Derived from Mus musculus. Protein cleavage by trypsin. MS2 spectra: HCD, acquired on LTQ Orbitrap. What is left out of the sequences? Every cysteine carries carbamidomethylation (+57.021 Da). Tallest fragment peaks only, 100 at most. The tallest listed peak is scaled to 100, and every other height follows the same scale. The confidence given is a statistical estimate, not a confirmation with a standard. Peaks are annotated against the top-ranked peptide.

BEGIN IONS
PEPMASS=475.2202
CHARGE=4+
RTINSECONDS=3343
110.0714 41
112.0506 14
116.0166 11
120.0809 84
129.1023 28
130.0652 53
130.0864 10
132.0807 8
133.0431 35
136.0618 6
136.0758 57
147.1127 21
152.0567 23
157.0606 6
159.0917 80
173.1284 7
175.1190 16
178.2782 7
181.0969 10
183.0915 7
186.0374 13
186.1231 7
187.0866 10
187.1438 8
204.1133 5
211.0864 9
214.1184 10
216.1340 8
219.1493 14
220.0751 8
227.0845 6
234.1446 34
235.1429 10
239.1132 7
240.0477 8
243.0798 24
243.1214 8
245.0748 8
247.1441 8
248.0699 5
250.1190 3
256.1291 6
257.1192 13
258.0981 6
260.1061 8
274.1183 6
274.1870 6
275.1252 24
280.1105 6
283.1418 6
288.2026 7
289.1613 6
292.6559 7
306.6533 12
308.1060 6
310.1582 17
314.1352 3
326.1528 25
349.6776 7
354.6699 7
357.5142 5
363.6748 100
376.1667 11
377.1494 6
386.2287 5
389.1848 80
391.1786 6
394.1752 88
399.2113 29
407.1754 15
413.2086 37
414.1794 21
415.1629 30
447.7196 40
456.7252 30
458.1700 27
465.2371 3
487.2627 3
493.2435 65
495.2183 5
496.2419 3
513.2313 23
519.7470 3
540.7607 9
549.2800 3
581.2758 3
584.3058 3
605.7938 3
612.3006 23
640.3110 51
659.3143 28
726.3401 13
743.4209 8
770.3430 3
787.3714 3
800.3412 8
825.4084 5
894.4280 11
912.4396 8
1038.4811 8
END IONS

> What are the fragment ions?
110.07 immonium H
120.08 immonium F
129.10 y1-H2O
130.09 y1-NH3
133.04 immonium C(cam)
147.11 y1
159.09 immonium W
186.12 internal-VN-CO
214.12 internal-VN
216.13 y2-H2O
219.15 internal-FV-CO
220.08 internal-CS-CO
234.14 y2
239.11 internal-HT
247.14 internal-FV
248.07 internal-CS
257.12 b4++
260.11 internal-VC
274.12 internal-SW
275.13 b2
280.11 internal-CF-CO
306.65 b5++
308.11 internal-CF
354.67 b6-H2O++
363.67 b6++
376.17 y3-H2O
377.15 y3-NH3
394.18 y3
407.18 internal-CFV
413.21 b7++
447.72 b8-H2O++
456.73 b8++
493.24 y4
495.22 b4-H2O
513.23 b4
540.76 b9-H2O++
584.31 a5
612.30 b5
640.31 y5
726.34 b6
800.34 y6
825.41 b7
894.43 b8-H2O
912.44 b8

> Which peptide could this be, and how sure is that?
1. HHTHVNVSWCFVCSK: high